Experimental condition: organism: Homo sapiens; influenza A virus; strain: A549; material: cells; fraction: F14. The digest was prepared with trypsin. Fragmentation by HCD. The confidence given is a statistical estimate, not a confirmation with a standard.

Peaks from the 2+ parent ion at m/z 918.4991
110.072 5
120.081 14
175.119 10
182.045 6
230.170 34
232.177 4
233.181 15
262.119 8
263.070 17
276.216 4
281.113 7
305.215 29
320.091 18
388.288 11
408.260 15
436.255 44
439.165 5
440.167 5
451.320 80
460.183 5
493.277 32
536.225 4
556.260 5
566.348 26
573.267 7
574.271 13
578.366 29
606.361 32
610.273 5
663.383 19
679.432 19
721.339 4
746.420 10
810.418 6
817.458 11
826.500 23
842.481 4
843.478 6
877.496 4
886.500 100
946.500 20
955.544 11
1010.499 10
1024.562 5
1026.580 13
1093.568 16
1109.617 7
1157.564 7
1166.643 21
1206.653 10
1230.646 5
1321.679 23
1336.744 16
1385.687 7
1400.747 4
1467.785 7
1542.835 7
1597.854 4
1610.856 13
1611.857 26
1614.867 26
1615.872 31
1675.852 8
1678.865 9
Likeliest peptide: (+304.21)-MGIGM(+15.99)AEFLDK(+304.21) (0.99)
PTMs: a TMTpro tag on the N-terminus, oxidation on M5 and a TMTpro tag on K11
Chemical formula: C69[13C]14H136N14[15N]4O23S2
Calculated monoisotopic mass: 1834.9818 Da
Precursor mass error: +1.0 ppm
Share of listed intensity explained: 66%
Stretches of unproven order: none
Marked peaks:
120.081  imm. F
305.215  cleaved tag
408.260  a1
436.255  b1
451.320  y1
493.277  b2
566.348  y2
578.366  a3
606.361  b3
663.383  b4
679.432  y3
746.420  b5-64
810.418  b5
817.458  b6-64
826.500  y4
886.500  prec-64^2
946.500  b7-64
955.544  y5
1010.499  b7
1026.580  y6
1093.568  b8-64
1109.617  y7-64
1157.564  b8
1166.643  y8-64
1206.653  b9-64
1230.646  y8
1321.679  b10-64
1336.744  y10-64
1385.687  b10
1400.747  y10